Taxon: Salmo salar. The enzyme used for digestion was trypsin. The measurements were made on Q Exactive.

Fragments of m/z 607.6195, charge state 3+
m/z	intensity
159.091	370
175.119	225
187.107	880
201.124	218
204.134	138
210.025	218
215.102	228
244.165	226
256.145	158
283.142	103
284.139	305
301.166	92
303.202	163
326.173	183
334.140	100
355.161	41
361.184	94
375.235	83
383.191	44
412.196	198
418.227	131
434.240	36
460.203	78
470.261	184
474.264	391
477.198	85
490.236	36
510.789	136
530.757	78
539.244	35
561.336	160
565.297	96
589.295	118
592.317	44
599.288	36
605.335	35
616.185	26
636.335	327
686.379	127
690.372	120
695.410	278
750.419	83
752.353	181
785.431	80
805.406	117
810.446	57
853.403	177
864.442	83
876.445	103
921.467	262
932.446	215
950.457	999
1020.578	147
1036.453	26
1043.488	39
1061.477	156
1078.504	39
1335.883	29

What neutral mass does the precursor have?
Evaluating 3 × (m/z − 1.00728) gives 1819.837 Da.

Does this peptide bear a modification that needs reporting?
No, none to report.

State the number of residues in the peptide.
Number of residues: 16.

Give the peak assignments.
imm W 159.091
y1 175.119
a2 187.107
VT internal 201.124
b2 215.102
PW-CO internal 256.145
PW internal 284.139
b4-H2O 355.161
y3 361.184
PWQ internal 412.196
b5 460.203
y4 474.264
PTYD internal 477.198
y9-H2O²⁺ 530.757
b6-H2O 539.244
y5 589.295
y6 752.353
y7 853.403
y8-H2O 932.446
y8 950.457
y9-NH3 1061.477
y9 1078.504

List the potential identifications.
DVTGSPWQPTYDIGER, probability 0.99

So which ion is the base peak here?
m/z 950.457 represents y8, namely the last 8 residues (PTYDIGER), charge 1+.

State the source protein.
Complement component C7 (CO7, B5X0R1), residues 637 to 652.